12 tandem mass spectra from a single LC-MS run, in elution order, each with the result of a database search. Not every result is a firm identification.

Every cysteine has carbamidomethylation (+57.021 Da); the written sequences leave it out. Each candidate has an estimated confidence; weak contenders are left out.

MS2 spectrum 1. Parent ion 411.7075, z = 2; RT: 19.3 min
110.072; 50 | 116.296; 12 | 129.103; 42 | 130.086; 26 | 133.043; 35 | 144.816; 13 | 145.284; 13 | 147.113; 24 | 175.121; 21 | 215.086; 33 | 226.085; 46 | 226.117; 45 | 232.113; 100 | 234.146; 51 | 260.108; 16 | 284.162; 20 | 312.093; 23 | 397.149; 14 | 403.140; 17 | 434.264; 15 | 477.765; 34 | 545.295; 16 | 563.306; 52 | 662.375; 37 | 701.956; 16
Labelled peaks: y(1)+ (147.113); y(2)+ (234.146); y(4)+ (434.264); y(5)+ (563.306); y(6)+ (662.375); b(2)+ (260.108); y(1)-H2O+ (129.103); y(1)-NH3+ (130.086); y(5)-H2O+ (545.295); a(1)+ (133.043); a(2)+ (232.113)
ID: CVETVSK
Assignment confidence: 95%
Modified residues: only the fixed ones
Calculated mass: 821.3953 Da
Precursor error: +6.2 ppm
Explained intensity: 54%
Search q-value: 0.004
Residues whose order the peaks leave open: T4-V5

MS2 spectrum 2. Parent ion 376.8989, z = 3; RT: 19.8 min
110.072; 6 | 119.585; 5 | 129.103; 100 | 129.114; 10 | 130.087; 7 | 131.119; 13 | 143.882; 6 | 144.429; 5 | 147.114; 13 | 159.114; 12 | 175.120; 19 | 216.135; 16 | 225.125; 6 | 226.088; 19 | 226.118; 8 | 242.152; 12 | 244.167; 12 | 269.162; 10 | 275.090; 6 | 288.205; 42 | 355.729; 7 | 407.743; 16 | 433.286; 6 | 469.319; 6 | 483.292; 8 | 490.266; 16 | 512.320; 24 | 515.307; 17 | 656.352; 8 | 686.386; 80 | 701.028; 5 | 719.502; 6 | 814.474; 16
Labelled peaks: y(1)+ (175.120); y(2)+ (288.205); y(4)+ (490.266); y(6)+ (686.386); y(7)+ (814.474); y(7)++ (407.743); y(9)++ (515.307); a(2)+ (159.114); internal SK (216.135); Imm-R (129.114)
ID: VSKKPVSDLR
Assignment confidence: 95%
Modified residues: none
Calculated mass: 1127.6663 Da
Precursor error: +7.6 ppm
Explained intensity: 45%
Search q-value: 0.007
Residues whose order the peaks leave open: S2-K3, P5-V6, S7-D8

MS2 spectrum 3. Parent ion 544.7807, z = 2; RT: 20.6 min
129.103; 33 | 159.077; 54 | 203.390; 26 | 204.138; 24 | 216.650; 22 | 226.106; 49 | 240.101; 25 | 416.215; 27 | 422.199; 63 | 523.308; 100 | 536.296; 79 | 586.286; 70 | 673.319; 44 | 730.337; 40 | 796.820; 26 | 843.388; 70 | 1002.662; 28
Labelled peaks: no assignments
ID: unidentified

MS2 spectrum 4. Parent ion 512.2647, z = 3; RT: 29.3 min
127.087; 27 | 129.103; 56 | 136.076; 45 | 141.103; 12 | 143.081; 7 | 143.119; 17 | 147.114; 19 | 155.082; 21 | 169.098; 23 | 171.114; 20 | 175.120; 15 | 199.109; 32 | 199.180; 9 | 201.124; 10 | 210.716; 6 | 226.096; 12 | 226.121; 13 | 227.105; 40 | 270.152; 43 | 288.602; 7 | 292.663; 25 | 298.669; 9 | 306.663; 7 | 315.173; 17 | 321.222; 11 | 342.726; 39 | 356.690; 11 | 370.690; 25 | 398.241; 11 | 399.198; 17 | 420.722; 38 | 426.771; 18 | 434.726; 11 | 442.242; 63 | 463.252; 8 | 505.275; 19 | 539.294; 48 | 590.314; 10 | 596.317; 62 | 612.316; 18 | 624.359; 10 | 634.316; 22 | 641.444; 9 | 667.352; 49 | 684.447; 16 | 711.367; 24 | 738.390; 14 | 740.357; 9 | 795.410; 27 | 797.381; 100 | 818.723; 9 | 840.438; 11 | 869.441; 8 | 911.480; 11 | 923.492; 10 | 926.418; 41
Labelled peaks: y(1)+ (175.120); y(4)+ (539.294); y(4)++ (270.152); y(5)+ (596.317); y(5)++ (298.669); y(6)+ (711.367); b(10)++ (612.316); Imm-Y (136.076)
ID: KYQFEKDGNLHR
Assignment confidence: 45%
Lower-ranked matches: something else 55%

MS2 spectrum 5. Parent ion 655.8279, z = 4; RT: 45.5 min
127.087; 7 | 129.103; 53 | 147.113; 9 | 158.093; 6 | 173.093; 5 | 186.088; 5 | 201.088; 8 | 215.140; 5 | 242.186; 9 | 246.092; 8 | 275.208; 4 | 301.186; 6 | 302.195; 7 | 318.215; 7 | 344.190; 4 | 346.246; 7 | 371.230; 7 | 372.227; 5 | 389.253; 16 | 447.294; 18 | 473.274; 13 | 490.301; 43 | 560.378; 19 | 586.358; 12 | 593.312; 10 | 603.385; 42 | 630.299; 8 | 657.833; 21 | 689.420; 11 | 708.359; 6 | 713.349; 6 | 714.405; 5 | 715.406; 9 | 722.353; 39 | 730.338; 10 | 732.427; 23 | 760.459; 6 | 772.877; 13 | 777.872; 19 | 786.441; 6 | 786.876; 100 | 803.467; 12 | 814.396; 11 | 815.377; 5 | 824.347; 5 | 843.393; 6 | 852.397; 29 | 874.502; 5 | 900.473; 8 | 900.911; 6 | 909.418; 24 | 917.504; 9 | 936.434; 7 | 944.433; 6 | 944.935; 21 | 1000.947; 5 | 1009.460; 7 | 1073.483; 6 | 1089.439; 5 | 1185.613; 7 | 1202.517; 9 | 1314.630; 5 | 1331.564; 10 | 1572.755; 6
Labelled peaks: y(1)+ (147.113); y(7)+ (803.467); b(12)++ (722.353); b(13)+ (1572.755); b(13)++ (786.876); b(15)++ (909.418); b(17)++ (1009.460); y(1)-H2O+ (129.103); y(3)-H2O+ (344.190); y(3)-NH3++ (173.093); y(7)-NH3+ (786.441); b(12)-H2O++ (713.349); b(13)-H2O++ (777.872); b(15)-NH3++ (900.911); b(17)-NH3++ (1000.947)
ID: NDIVM[+15.9949]PRHGYMLENMISQLSQK
Assignment confidence: 35%
Lower-ranked matches: NDIVMPRHGYM[+15.9949]LENMISQLSQK 30%; something else 35%

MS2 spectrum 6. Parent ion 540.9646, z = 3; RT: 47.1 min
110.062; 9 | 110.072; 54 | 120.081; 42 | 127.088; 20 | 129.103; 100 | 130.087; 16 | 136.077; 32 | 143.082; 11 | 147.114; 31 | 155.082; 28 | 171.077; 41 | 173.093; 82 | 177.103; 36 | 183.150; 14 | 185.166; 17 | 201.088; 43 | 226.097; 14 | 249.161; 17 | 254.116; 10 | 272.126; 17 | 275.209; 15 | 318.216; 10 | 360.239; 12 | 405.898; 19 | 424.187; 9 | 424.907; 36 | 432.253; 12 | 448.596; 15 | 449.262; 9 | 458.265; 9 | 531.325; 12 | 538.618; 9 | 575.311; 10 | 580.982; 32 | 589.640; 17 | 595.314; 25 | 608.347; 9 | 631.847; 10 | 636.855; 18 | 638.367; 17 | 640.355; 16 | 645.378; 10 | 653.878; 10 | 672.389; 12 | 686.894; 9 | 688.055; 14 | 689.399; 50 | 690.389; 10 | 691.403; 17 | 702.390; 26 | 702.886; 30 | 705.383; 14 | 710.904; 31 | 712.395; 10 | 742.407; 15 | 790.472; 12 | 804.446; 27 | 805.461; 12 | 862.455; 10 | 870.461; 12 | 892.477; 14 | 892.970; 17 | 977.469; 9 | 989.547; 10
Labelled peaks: no assignments
ID: unidentified

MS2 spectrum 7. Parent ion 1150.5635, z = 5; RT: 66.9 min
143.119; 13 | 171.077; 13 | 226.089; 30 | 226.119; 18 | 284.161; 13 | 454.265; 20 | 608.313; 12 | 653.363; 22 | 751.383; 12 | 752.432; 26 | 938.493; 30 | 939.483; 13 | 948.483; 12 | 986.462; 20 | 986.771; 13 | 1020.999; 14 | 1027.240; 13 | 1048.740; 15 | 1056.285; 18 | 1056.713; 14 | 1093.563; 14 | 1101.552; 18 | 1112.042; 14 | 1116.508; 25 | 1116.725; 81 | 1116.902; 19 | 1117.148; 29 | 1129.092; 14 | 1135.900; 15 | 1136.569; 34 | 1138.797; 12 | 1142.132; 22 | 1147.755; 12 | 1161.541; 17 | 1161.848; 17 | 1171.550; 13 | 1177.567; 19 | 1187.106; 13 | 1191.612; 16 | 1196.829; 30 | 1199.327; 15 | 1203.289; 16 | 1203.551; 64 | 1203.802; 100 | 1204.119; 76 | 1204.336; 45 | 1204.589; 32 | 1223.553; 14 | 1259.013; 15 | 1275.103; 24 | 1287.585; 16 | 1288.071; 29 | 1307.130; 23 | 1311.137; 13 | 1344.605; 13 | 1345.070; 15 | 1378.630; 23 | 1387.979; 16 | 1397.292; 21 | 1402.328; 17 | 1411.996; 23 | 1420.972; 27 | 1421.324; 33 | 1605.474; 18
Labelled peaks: no assignments
ID: not identified

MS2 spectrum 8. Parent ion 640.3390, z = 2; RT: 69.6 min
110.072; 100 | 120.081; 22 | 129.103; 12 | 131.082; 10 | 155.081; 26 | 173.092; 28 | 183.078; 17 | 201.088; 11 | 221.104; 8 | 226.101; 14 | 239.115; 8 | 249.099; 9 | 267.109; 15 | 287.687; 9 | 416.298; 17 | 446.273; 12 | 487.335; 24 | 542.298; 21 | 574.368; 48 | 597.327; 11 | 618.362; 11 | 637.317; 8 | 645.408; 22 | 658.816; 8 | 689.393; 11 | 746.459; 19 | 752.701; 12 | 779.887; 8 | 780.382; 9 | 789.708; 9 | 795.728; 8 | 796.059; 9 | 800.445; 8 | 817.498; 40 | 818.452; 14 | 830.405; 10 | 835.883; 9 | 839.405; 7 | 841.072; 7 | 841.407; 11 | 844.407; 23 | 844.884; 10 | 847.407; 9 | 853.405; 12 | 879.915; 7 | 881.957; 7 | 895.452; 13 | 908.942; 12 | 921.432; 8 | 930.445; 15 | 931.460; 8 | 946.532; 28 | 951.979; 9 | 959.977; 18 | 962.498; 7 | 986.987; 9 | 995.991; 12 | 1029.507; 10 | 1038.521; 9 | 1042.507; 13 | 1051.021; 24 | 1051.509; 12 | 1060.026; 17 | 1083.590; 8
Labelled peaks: y(4)+ (446.273); y(5)+ (574.368); y(5)++ (287.687); b(2)+ (201.088); b(8)+ (921.432); b(2)-H2O+ (183.078); a(2)+ (173.092); Imm-F (120.081)
ID: EAETQFKSALR
Assignment confidence: 50%
Lower-ranked matches: something else 50%

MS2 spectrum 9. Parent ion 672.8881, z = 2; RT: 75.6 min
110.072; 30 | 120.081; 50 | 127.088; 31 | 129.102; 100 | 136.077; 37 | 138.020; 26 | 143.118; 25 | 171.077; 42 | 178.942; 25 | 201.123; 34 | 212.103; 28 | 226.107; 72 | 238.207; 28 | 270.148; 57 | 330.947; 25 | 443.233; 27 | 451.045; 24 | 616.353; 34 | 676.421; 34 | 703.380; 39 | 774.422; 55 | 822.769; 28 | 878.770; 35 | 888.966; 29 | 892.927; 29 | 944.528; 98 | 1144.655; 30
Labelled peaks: y(6)+ (616.353); y(7)+ (703.380); y(8)+ (774.422); y(10)+ (944.528); y(12)+ (1144.655); b(2)+ (201.123); y(1)-H2O+ (129.102); b(3)-H2O+ (270.148)
ID: LSSLGLASPIAGMK
Assignment confidence: 90%
Modified residues: none
Calculated mass: 1343.7483 Da
Precursor error: +9.9 ppm
Explained intensity: 42%
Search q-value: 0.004
Residues whose order the peaks leave open: L1-S2, S3-L4, G5-L6, P9-K14

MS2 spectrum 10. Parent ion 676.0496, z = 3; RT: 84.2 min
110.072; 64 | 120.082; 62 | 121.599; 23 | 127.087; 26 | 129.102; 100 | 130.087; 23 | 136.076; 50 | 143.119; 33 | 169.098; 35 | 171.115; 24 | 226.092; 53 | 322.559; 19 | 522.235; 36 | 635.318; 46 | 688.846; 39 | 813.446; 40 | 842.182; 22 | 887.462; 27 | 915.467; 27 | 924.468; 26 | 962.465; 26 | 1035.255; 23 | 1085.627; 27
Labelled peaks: no assignments
ID: no peptide assigned

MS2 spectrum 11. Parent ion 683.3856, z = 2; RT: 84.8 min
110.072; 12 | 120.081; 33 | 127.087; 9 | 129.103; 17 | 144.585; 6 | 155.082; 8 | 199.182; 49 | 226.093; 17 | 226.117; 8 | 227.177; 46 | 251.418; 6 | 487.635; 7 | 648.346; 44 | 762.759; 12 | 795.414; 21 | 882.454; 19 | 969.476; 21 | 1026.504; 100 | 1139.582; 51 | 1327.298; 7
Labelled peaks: y(6)+ (648.346); y(7)+ (795.414); y(8)+ (882.454); y(9)+ (969.476); y(10)+ (1026.504); y(11)+ (1139.582); b(2)+ (227.177); a(2)+ (199.182); Imm-F (120.081)
ID: ILIGSSFPTFAGR
Assignment confidence: 99%
Modified residues: none
Calculated mass: 1364.7452 Da
Precursor error: +8.3 ppm
Explained intensity: 78%
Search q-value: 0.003
Residues whose order the peaks leave open: P8-R13

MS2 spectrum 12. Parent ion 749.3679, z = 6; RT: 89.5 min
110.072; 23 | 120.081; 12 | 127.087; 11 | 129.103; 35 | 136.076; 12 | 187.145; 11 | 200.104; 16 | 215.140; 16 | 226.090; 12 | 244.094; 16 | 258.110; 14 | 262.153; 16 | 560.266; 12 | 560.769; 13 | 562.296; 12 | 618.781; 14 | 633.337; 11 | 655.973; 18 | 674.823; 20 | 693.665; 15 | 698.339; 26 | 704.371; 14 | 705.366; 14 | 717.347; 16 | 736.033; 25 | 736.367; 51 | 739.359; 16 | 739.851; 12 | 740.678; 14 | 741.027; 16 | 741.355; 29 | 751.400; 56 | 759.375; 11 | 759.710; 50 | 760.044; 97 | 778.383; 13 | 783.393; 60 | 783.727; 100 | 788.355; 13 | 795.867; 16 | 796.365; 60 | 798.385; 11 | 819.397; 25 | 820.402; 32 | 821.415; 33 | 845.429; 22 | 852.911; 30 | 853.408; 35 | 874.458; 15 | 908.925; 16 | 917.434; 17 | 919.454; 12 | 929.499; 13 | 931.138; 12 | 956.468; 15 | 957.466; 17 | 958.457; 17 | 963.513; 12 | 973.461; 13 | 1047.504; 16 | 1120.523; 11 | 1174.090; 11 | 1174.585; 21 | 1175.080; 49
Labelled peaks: y(2)+ (262.153); y(5)+ (562.296); y(6)+ (633.337); y(7)+ (704.371); y(8)+ (819.397); y(9)+ (956.468); y(10)++ (560.266); y(14)++ (795.867); y(20)+++ (739.359); y(25)+++ (919.454); b(20)+++ (759.375); b(21)++ (1174.090); b(17)-H2O++ (973.461); Imm-H (110.072); Imm-F (120.081); Imm-Y (136.076); y(10)++ isotope (560.769); y(9)+ isotope (957.466); b(21)++ isotope (1174.585); b(21)++ 2nd isotope (1175.080)
ID: KHEAFESDLAAHQDRVEQIAAIAQELNELDYHDAASVNSR
Assignment confidence: 90%
Modified residues: none
Calculated mass: 4490.1487 Da
Precursor error: +3.3 ppm
Explained intensity: 22%
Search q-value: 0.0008
Residues whose order the peaks leave open: K1-R15, V16-A20, I22-L26, N27-D30, S36-N38, S39-R40

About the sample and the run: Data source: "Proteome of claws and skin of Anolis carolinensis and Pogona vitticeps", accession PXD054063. Species in the dataset: Anolis carolinensis and Pogona vitticeps. Recorded for this sample: material: back skin. Peptides were produced with trypsin as the protease. MS instrument: Orbitrap Exploris 480 | fragmentation: HCD.